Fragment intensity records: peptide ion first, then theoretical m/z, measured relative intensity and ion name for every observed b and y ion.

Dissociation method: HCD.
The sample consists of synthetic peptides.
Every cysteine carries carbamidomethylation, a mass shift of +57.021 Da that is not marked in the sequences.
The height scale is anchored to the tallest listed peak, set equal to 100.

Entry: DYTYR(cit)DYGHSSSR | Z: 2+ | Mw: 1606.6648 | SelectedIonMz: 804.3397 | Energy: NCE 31
m/z,RelativeIntensity [%],annotation
175.119,5,y1
262.151,5,y2
279.098,34,b2
349.183,10,y3
380.145,41,b3
397.183,3,y7^2
436.215,24,y4
454.696,6,y8^2
533.239,6,y9^2
543.209,4,b4
573.274,17,y5
614.771,11,y10^2
630.295,42,y6
665.295,13,y11^2
746.826,2,y12^2
793.359,53,y7
908.386,100,y8
1065.471,18,y9
1228.534,11,y10
1329.582,4,y11
END

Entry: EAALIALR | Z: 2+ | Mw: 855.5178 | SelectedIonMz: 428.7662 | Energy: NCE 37
m/z,RelativeIntensity [%],annotation
175.119,55,y1
201.087,20,b2
272.124,11,b3
288.203,13,y2
359.240,78,y3
472.324,100,y4
585.408,38,y5
656.445,38,y6
727.482,6,y7
END

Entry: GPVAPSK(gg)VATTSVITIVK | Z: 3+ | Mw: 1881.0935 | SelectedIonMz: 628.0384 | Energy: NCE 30
m/z,RelativeIntensity [%],annotation
147.113,12,y1
155.081,60,b2
246.181,13,y2
254.150,57,b3
325.187,50,b4
359.265,6,y3
376.208,2,b7^2
425.743,3,b8^2
460.313,17,y4
509.272,3,b6
573.397,22,y5
672.465,16,y6
687.422,5,y12^2
751.410,8,b7
759.497,40,y7
762.425,4,b15^2
779.464,100,y14^2
814.983,31,y15^2
850.478,11,b8
860.545,33,y8
921.515,7,b9
961.593,43,y9
1022.563,3,b10
1032.630,35,y10
1131.698,14,y11
END

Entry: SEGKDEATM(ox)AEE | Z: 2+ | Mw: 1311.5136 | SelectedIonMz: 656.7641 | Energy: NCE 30
m/z,RelativeIntensity [%],annotation
148.060,86,y1
217.082,88,b2
277.103,44,y2
348.140,38,y3
409.680,14,b8^2
483.198,100,b9^2
495.176,28,y4
517.225,22,b5
518.716,62,b10^2
583.237,36,b11^2
596.223,22,y5
646.268,42,b6
717.305,64,b7
818.353,60,b8
965.388,62,b9
1036.425,86,b10
1096.446,62,y10
1165.468,34,b11
END

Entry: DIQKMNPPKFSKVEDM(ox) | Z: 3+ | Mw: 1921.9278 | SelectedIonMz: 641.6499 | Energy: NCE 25
m/z,RelativeIntensity [%],annotation
166.053,70,y1
229.118,40,b2
281.080,20,y2
357.177,20,b3
597.297,80,y10^2
654.319,20,y11^2
719.839,60,y12^2
730.355,40,b6
757.413,10,b13^2
783.886,100,y13^2
821.935,30,b14^2
847.916,100,y14^2
871.387,20,y7
879.448,30,b15^2
999.482,10,y8
END

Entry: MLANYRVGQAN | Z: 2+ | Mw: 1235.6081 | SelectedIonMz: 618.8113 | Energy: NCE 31
m/z,RelativeIntensity [%],annotation
133.061,15,y1
204.098,7,y2
245.132,53,b2
316.169,15,b3
332.156,1,y3
389.178,2,y4
430.212,4,b4
453.237,1,b8^2
488.246,6,y5
517.266,4,b9^2
552.785,4,b10^2
593.275,1,b5
644.347,13,y6
749.376,9,b6
807.411,17,y7
848.445,6,b7
905.466,8,b8
921.454,36,y8
992.491,100,y9
1033.525,9,b9
1104.562,3,b10
1105.575,13,y10
END